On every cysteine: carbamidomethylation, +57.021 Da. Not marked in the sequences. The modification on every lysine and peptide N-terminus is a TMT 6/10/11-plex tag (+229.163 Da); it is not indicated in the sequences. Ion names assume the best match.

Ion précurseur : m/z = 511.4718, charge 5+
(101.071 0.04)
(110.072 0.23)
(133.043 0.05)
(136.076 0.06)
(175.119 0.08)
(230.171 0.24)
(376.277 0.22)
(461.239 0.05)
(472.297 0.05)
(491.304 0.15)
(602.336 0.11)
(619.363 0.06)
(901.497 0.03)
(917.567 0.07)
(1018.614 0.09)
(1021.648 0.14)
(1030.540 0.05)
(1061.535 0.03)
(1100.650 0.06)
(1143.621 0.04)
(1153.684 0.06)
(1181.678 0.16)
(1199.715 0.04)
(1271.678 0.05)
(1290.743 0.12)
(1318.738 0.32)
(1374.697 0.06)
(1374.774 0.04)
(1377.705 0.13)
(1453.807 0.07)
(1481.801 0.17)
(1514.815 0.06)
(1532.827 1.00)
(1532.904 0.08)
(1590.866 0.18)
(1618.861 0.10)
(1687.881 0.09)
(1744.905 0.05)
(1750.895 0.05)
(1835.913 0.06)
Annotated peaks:
376.277,y1
491.304,y2
619.363,y3
461.239,b2
917.567,b4
1018.614,b5
1181.678,b6
1318.738,b7
1481.801,b8
1618.861,b9
1835.913,b11
602.336,y3-NH3
1153.684,a6
1290.743,a7
1453.807,a8
1590.866,a9
101.071,imm. Q
110.072,imm. H
133.043,imm. C(cam)
136.076,imm. Y
230.171,intact tag
Assignment: ACVKTYHYHCGVQDK (confidence 99%)
Mods: only the fixed ones
Theoretical neutral mass: 2552.3237 Da
Precursor error: -0.4 ppm
Share of listed intensity explained: 55%
Backbone bonds with an ion: 11 of 14
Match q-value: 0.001
Species: Homo sapiens
Neutral mass: 2552.323 Da
Residues whose order the peaks leave open: A1-C2, V3-K4, C10-G11

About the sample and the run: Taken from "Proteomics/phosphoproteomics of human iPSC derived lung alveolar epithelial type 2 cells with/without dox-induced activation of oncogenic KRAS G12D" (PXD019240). The sample material stems from Homo sapiens. Conditions of this sample: strain: iPSC line with NKX2-1 GFP and SFTPC tdTomato reporters; material: iPSC-derived alveolar epithelial type 2 cells; genotype: doxycycline-inducible KRAS G12D in AAVS1; extract: whole proteome; tmt mix: doxycycline vs vehicle. The proteins were cleaved with trypsin. Spectrometer: Q Exactive HF-X. Where isotope peaks gave a fragment's charge, it was converted to its singly charged m/z.